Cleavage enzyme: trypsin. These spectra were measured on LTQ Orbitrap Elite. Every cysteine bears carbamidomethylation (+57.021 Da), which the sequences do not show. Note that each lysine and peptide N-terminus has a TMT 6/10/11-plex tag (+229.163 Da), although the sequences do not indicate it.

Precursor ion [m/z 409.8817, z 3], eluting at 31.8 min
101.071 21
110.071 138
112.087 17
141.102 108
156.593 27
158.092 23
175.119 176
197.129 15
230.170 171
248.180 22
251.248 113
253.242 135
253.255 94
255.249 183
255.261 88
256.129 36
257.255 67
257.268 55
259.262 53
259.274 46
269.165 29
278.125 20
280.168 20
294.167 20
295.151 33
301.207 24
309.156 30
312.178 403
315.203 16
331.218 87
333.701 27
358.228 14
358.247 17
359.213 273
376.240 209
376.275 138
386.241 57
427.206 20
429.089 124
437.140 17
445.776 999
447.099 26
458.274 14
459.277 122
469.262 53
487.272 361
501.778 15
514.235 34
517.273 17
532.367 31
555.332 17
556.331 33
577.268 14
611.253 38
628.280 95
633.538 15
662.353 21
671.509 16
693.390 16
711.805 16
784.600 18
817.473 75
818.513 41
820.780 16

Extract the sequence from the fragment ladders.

The precursor's neutral mass is 1226.623 Da, given m/z 409.8817 and charge 3+.

y ions, from the C-terminus, starting at water plus a proton (19.018):
y1 175.119: +156.101 = R
y2 312.178: +137.059 = H
y3 427.206: +115.028 = D
y4 514.235: +87.029 = S
y5 628.280: +114.045 = N
From the end of the y ladder to the whole peptide (MH+): 599.35 = an unresolved gap

b ions read from the N-terminal end; the starting point is a proton (1.007):
b1 359.213: +358.206 = E with the terminal +229.16
b2 487.272: +128.059 = Q

From b 487.272, y 628.280 and the neutral mass: 113.09 = L/I

matched_peptide = EQINSDHR; calculated_mass = 1226.621 Da. Caveat: nothing in these steps tells L from I.

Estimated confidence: 0.99
Ion assignments:
imm. Q	101.071
imm. H	110.071
imm. R-NH3	112.087
y2^2	156.593
y1-NH3	158.092
y1	175.119
tag ion	230.170
y2-H2O	294.167
y2-NH3	295.151
y2	312.178
a1	331.218
b1	359.213
y3	427.206
a2	459.277
b2-H2O	469.262
b2	487.272
y4	514.235
y5-NH3	611.253
y5	628.280